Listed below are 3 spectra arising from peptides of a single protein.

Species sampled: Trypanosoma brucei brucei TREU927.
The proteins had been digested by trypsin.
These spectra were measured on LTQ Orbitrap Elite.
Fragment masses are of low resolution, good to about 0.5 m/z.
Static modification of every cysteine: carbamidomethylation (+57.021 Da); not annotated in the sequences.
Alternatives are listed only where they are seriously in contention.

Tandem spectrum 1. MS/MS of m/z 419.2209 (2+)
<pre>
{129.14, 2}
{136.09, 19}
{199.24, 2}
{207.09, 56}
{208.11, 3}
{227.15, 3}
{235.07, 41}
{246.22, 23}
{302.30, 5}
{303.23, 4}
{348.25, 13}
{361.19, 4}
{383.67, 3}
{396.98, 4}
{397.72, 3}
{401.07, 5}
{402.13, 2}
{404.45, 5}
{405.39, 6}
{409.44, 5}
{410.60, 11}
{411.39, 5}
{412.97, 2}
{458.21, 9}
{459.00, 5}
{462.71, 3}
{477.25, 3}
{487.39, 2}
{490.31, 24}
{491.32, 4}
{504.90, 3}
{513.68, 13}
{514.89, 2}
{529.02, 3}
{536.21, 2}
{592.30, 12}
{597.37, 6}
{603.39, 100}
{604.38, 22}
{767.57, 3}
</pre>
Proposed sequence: AYIEDVK [very strong]
Marked peaks: {"y2": 246.22, "y3": 361.19, "y4": 490.31, "y5": 603.39, "y5 2+": 302.30, "b2": 235.07, "b3": 348.25, "b4": 477.25, "b5": 592.30, "y1-H2O": 129.14, "a2": 207.09, "immonium Y": 136.09, "y4 13C": 491.32, "y5 13C": 604.38}

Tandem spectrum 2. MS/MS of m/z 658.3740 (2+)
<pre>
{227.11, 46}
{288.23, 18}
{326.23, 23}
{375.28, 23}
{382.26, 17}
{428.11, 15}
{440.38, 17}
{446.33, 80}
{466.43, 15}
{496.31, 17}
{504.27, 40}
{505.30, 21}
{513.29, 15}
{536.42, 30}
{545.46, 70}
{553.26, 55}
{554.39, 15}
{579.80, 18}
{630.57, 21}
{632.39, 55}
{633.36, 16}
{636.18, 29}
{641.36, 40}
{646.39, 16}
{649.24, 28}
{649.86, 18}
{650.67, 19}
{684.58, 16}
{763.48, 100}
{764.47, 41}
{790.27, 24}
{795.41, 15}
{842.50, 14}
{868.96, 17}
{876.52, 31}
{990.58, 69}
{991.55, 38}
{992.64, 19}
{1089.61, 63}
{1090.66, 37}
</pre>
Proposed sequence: IIVNLMQESLR [very strong]
Marked peaks: {"y2": 288.23, "y3": 375.28, "y4": 504.27, "y5": 632.39, "y6": 763.48, "y6 2+": 382.26, "y7": 876.52, "y8": 990.58, "y9": 1089.61, "y9 2+": 545.46, "b2": 227.11, "b3": 326.23, "b4": 440.38, "b5": 553.26, "b6": 684.58, "b5-NH3": 536.42, "b7-NH3": 795.41, "precursor-H2O 2+": 649.24, "b5 13C": 554.39, "y5 13C": 633.36, "y6 13C": 764.47, "y8 13C": 991.55, "y9 13C": 1090.66}

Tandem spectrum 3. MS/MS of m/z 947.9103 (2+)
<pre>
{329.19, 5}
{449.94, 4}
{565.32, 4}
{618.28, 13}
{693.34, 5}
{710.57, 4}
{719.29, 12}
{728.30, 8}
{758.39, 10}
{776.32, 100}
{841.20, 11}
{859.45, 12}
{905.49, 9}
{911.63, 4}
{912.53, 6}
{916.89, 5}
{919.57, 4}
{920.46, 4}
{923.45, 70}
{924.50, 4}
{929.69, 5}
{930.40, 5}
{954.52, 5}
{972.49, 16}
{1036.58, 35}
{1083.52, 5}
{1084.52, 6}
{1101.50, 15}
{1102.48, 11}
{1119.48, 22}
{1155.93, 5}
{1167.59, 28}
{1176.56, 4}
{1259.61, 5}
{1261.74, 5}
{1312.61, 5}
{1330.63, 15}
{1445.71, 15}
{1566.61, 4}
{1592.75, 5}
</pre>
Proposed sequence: TSNFDYMLFGTCEGPR [very strong]
Marked peaks: {"y3": 329.19, "y5": 618.28, "y6": 719.29, "y7": 776.32, "y8": 923.45, "y9": 1036.58, "y10": 1167.59, "y11": 1330.63, "y12": 1445.71, "y13": 1592.75, "b5": 565.32, "b6": 728.30, "b7": 859.45, "b8": 972.49, "b9": 1119.48, "b10": 1176.56, "b13": 1566.61, "y7-H2O": 758.39, "y8-H2O": 905.49, "y11-H2O": 1312.61, "b8-H2O": 954.52, "b9-H2O": 1101.50, "b11-H2O": 1259.61, "y8 13C": 924.50}

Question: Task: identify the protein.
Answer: Uncharacterized protein (Tb06.2N9.480, Q584Y2).

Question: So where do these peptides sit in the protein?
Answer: AYIEDVK (195-201), TSNFDYMLFGTCEGPR (224-239), IIVNLMQESLR (277-287).

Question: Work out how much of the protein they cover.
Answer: Sequence coverage: 34/349 residues, 10%.